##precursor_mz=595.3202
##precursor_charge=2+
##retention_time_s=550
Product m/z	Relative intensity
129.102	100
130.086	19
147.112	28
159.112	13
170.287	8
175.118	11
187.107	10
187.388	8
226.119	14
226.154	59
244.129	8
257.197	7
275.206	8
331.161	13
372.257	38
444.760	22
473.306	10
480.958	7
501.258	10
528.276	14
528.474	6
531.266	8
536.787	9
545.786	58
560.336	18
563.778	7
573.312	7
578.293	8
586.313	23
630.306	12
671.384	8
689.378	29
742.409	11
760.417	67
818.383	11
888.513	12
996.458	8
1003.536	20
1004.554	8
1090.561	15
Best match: VSDKAESTPKK
ID confidence: firm, 99%
Lower-ranked matches: none found
PTMs: none
Monoisotopic mass: 1188.6350 Da
Error: -7.7 ppm
Precursor neutral mass: 1188.626 Da
Annotated peaks: 129.102 = y1-H2O | 760.417 = y7 | 226.154 = internal-PK | 545.786 = y10^2+ | 372.257 = y3 | 689.378 = y6 | 147.112 = y1 | 586.313 = prec-H2O^2+ | 444.760 = y8^2+ | 1003.536 = y9 | 130.086 = y1-NH3 | 560.336 = y5 | 1090.561 = y10 | 159.112 = a2 | 331.161 = internal-SDK | 630.306 = b6 | 888.513 = y8 | 742.409 = y7-H2O | 818.383 = b8 | 473.306 = y4 | 187.107 = b2 | 501.258 = b5 | 536.787 = y10-H2O^2+ | 244.129 = internal-DK | 275.206 = y2 | 257.197 = y2-H2O

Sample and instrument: Protein digestion was performed with trypsin. Mass spectrometer: Orbitrap Exploris 480. Fragmentation method: HCD.